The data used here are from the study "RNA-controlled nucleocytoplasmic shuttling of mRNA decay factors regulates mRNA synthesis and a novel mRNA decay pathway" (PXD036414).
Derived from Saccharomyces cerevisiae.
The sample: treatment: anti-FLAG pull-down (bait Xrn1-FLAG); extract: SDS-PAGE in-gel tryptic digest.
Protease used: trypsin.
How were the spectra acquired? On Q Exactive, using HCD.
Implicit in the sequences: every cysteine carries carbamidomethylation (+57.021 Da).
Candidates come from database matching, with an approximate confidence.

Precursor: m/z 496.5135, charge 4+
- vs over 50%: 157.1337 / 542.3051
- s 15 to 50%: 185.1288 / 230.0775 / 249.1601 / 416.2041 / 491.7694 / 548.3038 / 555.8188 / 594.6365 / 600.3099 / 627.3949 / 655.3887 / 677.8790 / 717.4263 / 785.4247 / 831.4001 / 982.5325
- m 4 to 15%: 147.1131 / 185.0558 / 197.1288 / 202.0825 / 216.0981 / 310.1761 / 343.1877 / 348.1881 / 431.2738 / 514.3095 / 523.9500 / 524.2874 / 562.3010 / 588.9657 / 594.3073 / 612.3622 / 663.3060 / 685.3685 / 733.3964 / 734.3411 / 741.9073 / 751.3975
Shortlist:
  ALDNSQMIKPSLHSLSNK [0.99]
Modified residues: none | Molecular formula: C84H143N25O28S | Calculated monoisotopic mass: 1982.0255 Da | Mass error: -0.3 ppm | Explained intensity: 54% | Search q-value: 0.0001 | From protein: RNA polymerase-associated protein RTF1 (RTF1, P53064) | Protein's organism: Saccharomyces cerevisiae | Stretches of unproven order: A1-L2, D3-N4, P10-L12, S14-L15, S16-N17
Peak identities: y1 147.1131, a2 157.1337, b2 185.1288, internal NS 202.0825, internal SQ 216.0981, internal DN 230.0775, y6(2+) 343.1877, y3 348.1881, y9(2+) 491.7694, y14(3+) 523.9500, y14(3+) iso1 524.2874, y5 548.3038, y10(2+) 555.8188, y16(3+) 600.3099, y11(2+) 612.3622, y12(2+) 677.8790, y6 685.3685, y13-17(2+) 733.3964, y13(2+) 741.9073, y14(2+) 785.4247, y9 982.5325